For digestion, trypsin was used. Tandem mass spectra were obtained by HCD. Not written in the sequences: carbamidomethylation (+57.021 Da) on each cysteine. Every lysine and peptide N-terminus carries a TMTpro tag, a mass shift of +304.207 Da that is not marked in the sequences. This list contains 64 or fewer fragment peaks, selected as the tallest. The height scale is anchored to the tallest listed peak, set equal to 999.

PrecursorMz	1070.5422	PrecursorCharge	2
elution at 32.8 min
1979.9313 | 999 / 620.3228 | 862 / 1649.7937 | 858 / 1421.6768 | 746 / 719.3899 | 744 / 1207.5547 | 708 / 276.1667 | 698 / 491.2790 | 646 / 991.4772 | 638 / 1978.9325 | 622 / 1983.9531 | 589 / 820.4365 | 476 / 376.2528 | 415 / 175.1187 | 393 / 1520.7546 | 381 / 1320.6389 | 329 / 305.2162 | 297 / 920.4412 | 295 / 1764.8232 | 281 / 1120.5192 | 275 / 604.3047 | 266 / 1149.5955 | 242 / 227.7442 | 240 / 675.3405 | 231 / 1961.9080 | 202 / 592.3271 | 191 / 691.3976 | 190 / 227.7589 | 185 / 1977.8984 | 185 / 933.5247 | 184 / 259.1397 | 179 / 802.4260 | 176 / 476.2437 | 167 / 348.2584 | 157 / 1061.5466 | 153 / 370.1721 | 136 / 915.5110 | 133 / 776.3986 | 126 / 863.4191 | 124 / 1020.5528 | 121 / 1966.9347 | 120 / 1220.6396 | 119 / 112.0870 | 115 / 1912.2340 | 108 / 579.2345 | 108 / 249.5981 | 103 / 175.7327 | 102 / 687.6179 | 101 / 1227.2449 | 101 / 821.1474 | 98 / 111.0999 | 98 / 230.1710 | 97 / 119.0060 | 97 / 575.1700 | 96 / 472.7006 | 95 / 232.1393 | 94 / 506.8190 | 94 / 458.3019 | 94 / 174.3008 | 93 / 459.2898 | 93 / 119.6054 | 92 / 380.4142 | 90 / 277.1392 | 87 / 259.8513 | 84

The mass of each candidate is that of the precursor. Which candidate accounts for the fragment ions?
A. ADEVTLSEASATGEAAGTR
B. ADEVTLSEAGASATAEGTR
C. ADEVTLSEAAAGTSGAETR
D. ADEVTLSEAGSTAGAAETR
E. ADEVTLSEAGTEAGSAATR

ADEVTLSEAGSTAGAAETR (D). Matched b and y ions stand at 21 for A, 21 for B, 21 for C, 25 for D and 21 for E.

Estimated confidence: 0.99
Labelled peaks: 175.12 = y1 +R, 276.17 = y2 +T, 476.24 = y4 +AE, 604.30 = y6 +GA, 675.34 = y7 +A, 776.40 = y8 +T, 863.42 = y9 +S, 920.44 = y10 +G, 991.48 = y11 +A, 1120.52 = y12 +E, 1207.55 = y13 +S, 1320.64 = y14 +L, 1421.68 = y15 +T, 1520.75 = y16 +V, 1649.79 = y17 +E, 1764.82 = y18 +D, 376.25 = b1 +A, 491.28 = b2 +D, 620.32 = b3 +E, 719.39 = b4 +V, 820.44 = b5 +T, 933.52 = b6 +L, 1020.55 = b7 +S, 1149.60 = b8 +E, 1220.64 = b9 +A, 259.14 = y2-NH3, 802.43 = b5-H2O, 915.51 = b6-H2O, 348.26 = a1, 592.33 = a3, 691.40 = a4, 112.09 = immonium R-NH3, 305.22 = intact tag